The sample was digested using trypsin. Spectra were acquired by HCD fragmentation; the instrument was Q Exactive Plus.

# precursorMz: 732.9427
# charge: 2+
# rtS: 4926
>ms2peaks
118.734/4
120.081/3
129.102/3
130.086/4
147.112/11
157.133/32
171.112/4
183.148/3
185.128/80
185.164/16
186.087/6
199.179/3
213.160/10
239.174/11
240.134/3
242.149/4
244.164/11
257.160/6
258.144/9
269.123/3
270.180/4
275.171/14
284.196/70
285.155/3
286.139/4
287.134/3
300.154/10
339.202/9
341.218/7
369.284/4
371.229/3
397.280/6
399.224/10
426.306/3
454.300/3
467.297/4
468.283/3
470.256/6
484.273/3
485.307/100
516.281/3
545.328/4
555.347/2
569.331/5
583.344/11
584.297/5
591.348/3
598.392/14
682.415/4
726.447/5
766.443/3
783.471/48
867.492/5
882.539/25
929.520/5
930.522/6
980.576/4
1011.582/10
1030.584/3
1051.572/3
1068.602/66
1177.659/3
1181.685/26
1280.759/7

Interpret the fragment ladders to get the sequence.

For precursor m/z 732.9427 and charge 2+: neutral mass 1463.871 Da.

y ladder from the C-terminus, baseline water + proton = 19.018:
y1 147.112: +128.094 = K
y2 275.171: +128.059 = Q
y4 485.307: +210.136 = tentatively L/I + P, order unknown
y5 598.392: +113.085 = L/I
y6 726.447: +128.055 = Q
y7 783.471: +57.024 = G
y8 882.539: +99.068 = V
y9 1011.582: +129.043 = E
y10 1068.602: +57.020 = G
y11 1181.685: +113.083 = L/I
y12 1280.759: +99.074 = V
End of the y ladder to MH+: 184.12 = tentatively A + L/I, order unknown

b-ion series, N-terminus onward, starting at 1.007 (a proton):
b2 185.128: +184.121 = tentatively A + L/I, order unknown
b3 284.196: +99.068 = V
b4 397.280: +113.084 = L/I
b5 454.300: +57.020 = G
b6 583.344: +129.044 = E
b7 682.415: +99.071 = V
b9 867.492: +185.077 = tentatively A + N, or G + Q, order unknown
b10 980.576: +113.084 = L/I

These steps get as far as (184.121 Da)VLGEVGQL(210.136 Da)QK, leaving the gaps open. L = Leu or Ile.

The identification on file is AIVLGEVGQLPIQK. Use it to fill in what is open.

The gap of 184.121 is AI, calculated 184.121.
The gap of 210.136 is PI, calculated 210.137.
The whole peptide comes to 1463.871 Da, against 1463.871 measured.

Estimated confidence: near certain, 99%
Peak assignments:
485.307 y4
185.128 b2
284.196 b3
1068.602 y10
783.471 y7
157.133 a2
1181.685 y11
882.539 y8
185.164 int. IV-CO
598.392 y5
275.171 y2
147.112 y1
583.344 b6
399.224 int. VLGE
1011.582 y9
213.160 int. IV
300.154 int. LGE
339.202 int. QLP
258.144 y2-NH3
1280.759 y12
397.280 b4
257.160 y2-H2O
186.087 int. GQ
867.492 b9
726.447 y6
242.149 int. QL
270.180 int. VLG
369.284 a4
682.415 b7
980.576 b10
171.112 int. LG
467.297 y4-H2O
130.086 y1-NH3
286.139 int. GEV
454.300 b5
371.229 y3-NH3
285.155 int. VGQ
129.102 y1-H2O
766.443 y7-NH3
426.306 a5
1051.572 y10-NH3
468.283 y4-NH3
591.348 y11²⁺
555.347 a6